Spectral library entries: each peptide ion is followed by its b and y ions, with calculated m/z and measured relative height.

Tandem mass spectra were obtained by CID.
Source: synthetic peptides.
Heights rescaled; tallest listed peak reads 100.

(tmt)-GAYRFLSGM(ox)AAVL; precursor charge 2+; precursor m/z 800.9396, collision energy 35
735.392 | 100 = b12++
685.858 | 77 = b11++
650.339 | 14 = b10++
614.821 | 6 = b9++
937.546 | 5 = b6+
677.393 | 4 = b4+
1024.578 | 3 = b7+
469.276 | 2 = b6++
512.792 | 2 = b7++
1370.709 | 2 = b11+
358.229 | 1 = b2+
521.292 | 1 = b3+
541.303 | 1 = b8++
824.462 | 1 = b5+
1228.635 | 1 = b9+
1299.672 | 1 = b10+

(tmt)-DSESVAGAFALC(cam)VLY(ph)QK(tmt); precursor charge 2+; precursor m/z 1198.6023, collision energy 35
747.364 | 100 = y3+
946.468 | 86 = b8+
1649.832 | 85 = y12+
1093.536 | 84 = b9+
1303.668 | 69 = y8+
818.409 | 68 = b6+
1164.573 | 68 = b10+
1578.795 | 65 = y11+
1277.657 | 64 = b11+
1119.547 | 62 = y6+
1450.737 | 59 = y9+
1232.631 | 52 = y7+
860.448 | 46 = y4+
875.431 | 44 = b7+
648.304 | 42 = b4+
561.272 | 37 = b3+
959.516 | 35 = y5+
1536.757 | 28 = b13+
1437.688 | 26 = b12+
376.276 | 24 = y1+
1521.774 | 24 = y10+
504.334 | 21 = y2+
1835.933 | 21 = y14+
1892.870 | 10 = b15+
1748.901 | 9 = y13+
345.197 | 8 = b1+
918.470 | 8 = y14++
432.229 | 7 = b2+
1026.507 | 7 = y16++
725.872 | 4 = y9++
874.954 | 3 = y13++
761.391 | 2 = y10++
1964.975 | 2 = y15+

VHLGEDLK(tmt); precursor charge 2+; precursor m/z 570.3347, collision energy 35
903.535 | 100 = y6+
790.451 | 69 = y5+
237.135 | 54 = b2+
350.219 | 41 = b3+
520.801 | 32 = y7++
376.276 | 30 = y1+
489.360 | 24 = y2+
604.387 | 21 = y3+
536.283 | 18 = b5+
764.394 | 17 = b7+
651.310 | 16 = b6+
733.429 | 9 = y4+
407.240 | 4 = b4+
452.271 | 3 = y6++
382.701 | 1 = b7++

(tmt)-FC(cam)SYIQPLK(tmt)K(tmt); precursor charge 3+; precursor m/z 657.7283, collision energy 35
472.339 | 100 = y4++
798.455 | 78 = b9++
943.670 | 72 = y4+
900.449 | 60 = b5+
787.365 | 57 = b4+
1028.507 | 49 = b6+
624.301 | 34 = b3+
376.276 | 29 = y1+
536.368 | 24 = y5++
592.910 | 21 = y6++
717.958 | 21 = y8++
733.534 | 19 = y2+
377.239 | 17 = b1+
537.269 | 15 = b2+
674.442 | 9 = y7++
1071.729 | 8 = y5+
846.618 | 7 = y3+
367.270 | 6 = y2++
1238.644 | 4 = b8+
1184.813 | 3 = y6+
423.812 | 2 = y3++